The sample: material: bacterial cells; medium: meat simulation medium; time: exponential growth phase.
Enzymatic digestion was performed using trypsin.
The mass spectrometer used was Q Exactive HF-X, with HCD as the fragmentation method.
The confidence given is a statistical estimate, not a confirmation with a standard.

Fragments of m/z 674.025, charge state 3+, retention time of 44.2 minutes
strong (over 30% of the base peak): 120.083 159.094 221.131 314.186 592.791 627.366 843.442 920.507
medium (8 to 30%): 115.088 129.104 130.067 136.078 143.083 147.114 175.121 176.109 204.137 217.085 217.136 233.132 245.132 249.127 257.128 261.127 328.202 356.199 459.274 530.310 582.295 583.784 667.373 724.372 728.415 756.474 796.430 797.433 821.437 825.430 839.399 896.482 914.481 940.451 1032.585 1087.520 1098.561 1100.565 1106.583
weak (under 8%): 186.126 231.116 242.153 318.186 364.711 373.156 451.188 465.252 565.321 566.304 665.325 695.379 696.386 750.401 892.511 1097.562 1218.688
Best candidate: AANVISHGAVWADTPANVAR
Match probability: 99%
Mods: none; Elemental formula: C88H138N28O27; Monoisotopic mass: 2019.0286 Da; Matched intensity: 49%; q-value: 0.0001; From protein: 2-hydroxy-3-oxopropionate reductase (C122C_0047, A0A9Q3XSY8); Protein positions: 36-55; Protein's organism: Leuconostoc gasicomitatum; Measured neutral mass: 2019.053 Da
Fragment matches: 175.121 = y1 +R | 459.274 = y4 +NVA | 530.310 = y5 +A | 627.366 = y6 +P | 314.186 = y6++ | 728.415 = y7 +T | 364.711 = y7++ | 843.442 = y8 +D | 914.481 = y9 +A | 1100.565 = y10 +W | 143.083 = b2 +AA | 257.128 = b3 +N | 356.199 = b4 +V | 750.401 = b8 | 821.437 = b9 +A | 920.507 = b10 +V | 1106.583 = b11 +W | 328.202 = y3-NH3 | 825.430 = y8-H2O | 724.372 = y14-NH3++ | 115.088 = a2 | 892.511 = a10 | 217.085 = int(DT) | 373.156 = int(WAD) | 159.094 = imm(W)
Apparently also in the isolation window: FTSDVTLSYQGK, charge 2, m/z 673.34; its peaks: 147.114 = y1 | 204.137 = y2 | 249.127 = b2 | 451.188 = b4 | 582.295 = y5 | 695.379 = y6 | 796.430 = y7 | 1097.562 = y10